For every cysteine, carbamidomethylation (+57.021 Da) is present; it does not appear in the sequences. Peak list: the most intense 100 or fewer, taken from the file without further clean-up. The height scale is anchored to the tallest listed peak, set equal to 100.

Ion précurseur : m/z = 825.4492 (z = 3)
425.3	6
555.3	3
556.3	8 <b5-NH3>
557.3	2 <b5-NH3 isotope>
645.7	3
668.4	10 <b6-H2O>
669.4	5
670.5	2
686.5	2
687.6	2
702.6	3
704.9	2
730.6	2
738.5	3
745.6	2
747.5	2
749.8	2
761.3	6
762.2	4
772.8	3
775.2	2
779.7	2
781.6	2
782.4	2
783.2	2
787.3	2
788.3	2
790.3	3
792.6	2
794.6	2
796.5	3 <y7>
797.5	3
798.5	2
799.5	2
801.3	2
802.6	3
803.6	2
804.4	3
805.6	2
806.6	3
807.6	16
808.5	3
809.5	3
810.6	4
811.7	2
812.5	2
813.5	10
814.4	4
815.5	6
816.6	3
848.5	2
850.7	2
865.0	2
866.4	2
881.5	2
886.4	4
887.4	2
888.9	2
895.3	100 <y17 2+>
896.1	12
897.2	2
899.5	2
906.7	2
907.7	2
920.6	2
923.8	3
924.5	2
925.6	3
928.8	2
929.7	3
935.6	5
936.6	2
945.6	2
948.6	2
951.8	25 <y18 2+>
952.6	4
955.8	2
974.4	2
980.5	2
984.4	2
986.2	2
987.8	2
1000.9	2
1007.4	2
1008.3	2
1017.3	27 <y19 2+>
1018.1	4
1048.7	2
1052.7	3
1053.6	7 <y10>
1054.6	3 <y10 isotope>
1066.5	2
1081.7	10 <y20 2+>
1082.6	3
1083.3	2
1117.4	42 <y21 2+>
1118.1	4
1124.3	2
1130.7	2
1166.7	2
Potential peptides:
1. QIAEMLPGILNQLGAESFSSLKK | 0.99
Explained intensity: 48%
Stretches of unproven order: Q1-I2, P7-L13, G14-E16, S17-K23

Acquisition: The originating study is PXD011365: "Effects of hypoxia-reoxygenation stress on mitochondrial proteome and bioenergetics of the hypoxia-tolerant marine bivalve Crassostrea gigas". Biological source: Magallana gigas. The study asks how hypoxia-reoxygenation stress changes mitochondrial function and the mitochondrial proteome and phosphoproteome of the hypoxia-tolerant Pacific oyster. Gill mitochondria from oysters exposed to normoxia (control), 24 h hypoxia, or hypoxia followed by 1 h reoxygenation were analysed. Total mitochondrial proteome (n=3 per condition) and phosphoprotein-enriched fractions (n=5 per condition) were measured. Recorded for this sample: material: gill mitochondria; extract: phosphoprotein-enriched mitochondrial proteins. Proteolysis: trypsin. Expect fragment mass errors of up to 0.5 m/z.